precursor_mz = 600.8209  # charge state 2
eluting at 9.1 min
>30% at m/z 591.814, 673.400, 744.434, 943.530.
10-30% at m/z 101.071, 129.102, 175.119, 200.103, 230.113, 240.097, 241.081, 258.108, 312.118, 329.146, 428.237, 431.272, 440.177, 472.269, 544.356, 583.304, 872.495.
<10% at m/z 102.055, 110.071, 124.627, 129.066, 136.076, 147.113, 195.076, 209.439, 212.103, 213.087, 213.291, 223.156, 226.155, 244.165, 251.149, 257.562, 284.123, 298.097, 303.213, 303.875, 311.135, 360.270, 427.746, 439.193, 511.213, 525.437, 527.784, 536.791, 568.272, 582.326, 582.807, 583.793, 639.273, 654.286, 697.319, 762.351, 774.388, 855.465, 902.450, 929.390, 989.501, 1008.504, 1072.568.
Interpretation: QEAQAELQKR
Estimated probability: 0.99
Lower-ranked matches: -
Chemical formula: C49H85N17O18 | Calculated monoisotopic mass: 1199.6258 Da | Explained intensity: 79% | Bond coverage: 9 of 9 | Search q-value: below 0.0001 | Observed mass: 1199.627 Da | Order not fixed by the main ion series: none
Annotation: 591.814 -> precursor-H2O^2+; 744.434 -> y6; 943.530 -> y8; 673.400 -> y5; 872.495 -> y7; 175.119 -> y1; 544.356 -> y4; 329.146 -> b3; 258.108 -> b2; 440.177 -> b4-NH3; 312.118 -> b3-NH3; 240.097 -> b2-H2O; 472.269 -> y8^2+; 101.071 -> a1; 200.103 -> internal-AQ; 230.113 -> a2; 241.081 -> b2-NH3; 428.237 -> y7-NH3^2+; 431.272 -> y3; 311.135 -> b3-H2O; 855.465 -> y7-NH3; 511.213 -> b5-NH3; 1072.568 -> y9; 439.193 -> b4-H2O; 102.055 -> imm E; 527.784 -> y9-H2O^2+; 303.213 -> y2; 536.791 -> y9^2+; 639.273 -> b6-H2O; 1008.504 -> b9-H2O; 427.746 -> y7-H2O^2+

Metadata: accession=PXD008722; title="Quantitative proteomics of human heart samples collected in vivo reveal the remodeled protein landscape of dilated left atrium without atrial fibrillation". Species: Homo sapiens. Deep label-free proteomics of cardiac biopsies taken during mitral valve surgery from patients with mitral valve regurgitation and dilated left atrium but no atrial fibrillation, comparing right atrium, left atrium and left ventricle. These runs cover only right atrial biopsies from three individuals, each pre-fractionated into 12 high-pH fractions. Proteolytic enzyme: trypsin. Instrument: Q Exactive; fragmentation: HCD.